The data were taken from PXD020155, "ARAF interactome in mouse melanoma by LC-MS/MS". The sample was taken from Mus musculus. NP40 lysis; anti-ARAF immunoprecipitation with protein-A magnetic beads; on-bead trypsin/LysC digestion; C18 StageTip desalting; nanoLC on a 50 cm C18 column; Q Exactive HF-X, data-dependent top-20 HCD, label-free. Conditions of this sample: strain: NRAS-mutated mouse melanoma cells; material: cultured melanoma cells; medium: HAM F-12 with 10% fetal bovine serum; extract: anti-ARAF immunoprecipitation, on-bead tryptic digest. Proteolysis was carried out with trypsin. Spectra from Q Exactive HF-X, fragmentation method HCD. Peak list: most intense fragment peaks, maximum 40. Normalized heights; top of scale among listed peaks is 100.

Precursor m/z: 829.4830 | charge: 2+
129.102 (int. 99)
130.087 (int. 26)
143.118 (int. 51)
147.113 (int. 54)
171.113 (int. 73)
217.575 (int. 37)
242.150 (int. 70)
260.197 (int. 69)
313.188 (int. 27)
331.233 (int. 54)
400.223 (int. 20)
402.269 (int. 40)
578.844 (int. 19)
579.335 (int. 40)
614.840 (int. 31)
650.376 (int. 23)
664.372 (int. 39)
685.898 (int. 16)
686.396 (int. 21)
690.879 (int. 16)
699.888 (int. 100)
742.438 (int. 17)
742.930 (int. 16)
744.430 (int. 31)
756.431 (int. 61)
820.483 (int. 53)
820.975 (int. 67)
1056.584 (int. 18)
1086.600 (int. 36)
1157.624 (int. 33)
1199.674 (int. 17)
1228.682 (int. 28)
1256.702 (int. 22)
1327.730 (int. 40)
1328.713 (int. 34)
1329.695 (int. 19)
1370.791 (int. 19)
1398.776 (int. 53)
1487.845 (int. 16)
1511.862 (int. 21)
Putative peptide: AVAASKERSGVSLAALK
Assignment confidence: confident, 99%
Mods: none; Formula: C71H128N22O23; Theoretical neutral mass: 1656.9523 Da; Matched intensity: 73%; Bond coverage: 9 of 16; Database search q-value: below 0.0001
Matched peaks:
y1+ 147.113
y2+ 260.197
y3+ 331.233
y4+ 402.269
y15+ 1487.845
y15++ 744.430
b2+ 171.113
b3+ 242.150
b4+ 313.188
b5+ 400.223
b11+ 1056.584
b13+ 1256.702
b14+ 1327.730
b14++ 664.372
b15+ 1398.776
b15++ 699.888
b16+ 1511.862
b16++ 756.431
y1-H2O+ 129.102
y1-NH3+ 130.087
b15-H2O++ 690.879
a2+ 143.118
prec-H2O++ 820.483
prec-NH3++ 820.975